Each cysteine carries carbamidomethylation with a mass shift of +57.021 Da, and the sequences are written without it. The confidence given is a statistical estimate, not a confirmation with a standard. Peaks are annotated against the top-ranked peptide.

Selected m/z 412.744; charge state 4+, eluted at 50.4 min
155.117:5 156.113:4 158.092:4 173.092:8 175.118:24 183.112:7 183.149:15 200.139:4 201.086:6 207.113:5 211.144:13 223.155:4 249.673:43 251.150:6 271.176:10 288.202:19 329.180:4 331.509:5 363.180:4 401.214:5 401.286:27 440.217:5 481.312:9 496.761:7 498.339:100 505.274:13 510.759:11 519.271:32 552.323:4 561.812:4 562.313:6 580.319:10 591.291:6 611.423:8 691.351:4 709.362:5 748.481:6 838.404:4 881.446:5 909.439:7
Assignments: {"y1": 175.118, "y2": 288.202, "y3": 401.286, "y4": 498.339, "y4(2+)": 249.673, "y5": 611.423, "y6": 748.481, "b2": 200.139, "b3": 329.180, "b10(2+)": 519.271, "y1-17": 158.092, "y2-17": 271.176, "y4-17": 481.312, "b2-17": 183.112, "b4-18": 440.217, "b10-17(2+)": 510.759, "int(AE-28)": 173.092, "int(LP-28)": 183.149, "int(AE)": 201.086, "int(LP)": 211.144, "int(LH-28)": 223.155, "int(LH)": 251.150}
Putative peptide: KAEEGGSKLHLPIIR
Confidence in the match: firm, 99%
Elemental formula: C73H126N22O21
Theoretical neutral mass: 1646.9468 Da
Intensity explained: 77%
Bond coverage: 8 of 14
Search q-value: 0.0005
Measured neutral mass: 1646.947 Da
Stretches of unproven order: K1-A2, E4-L9

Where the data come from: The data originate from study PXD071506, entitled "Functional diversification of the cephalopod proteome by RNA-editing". The study's record names Homo sapiens and Doryteuthis pealeii. Multi-protease digestion for abundance proteomics, phosphopeptide enrichment, and solvent-shift protein stability assays; LC-MS/MS on an Orbitrap Exploris 480. Digestion was done with trypsin. Acquisition: HCD on Orbitrap Exploris 480.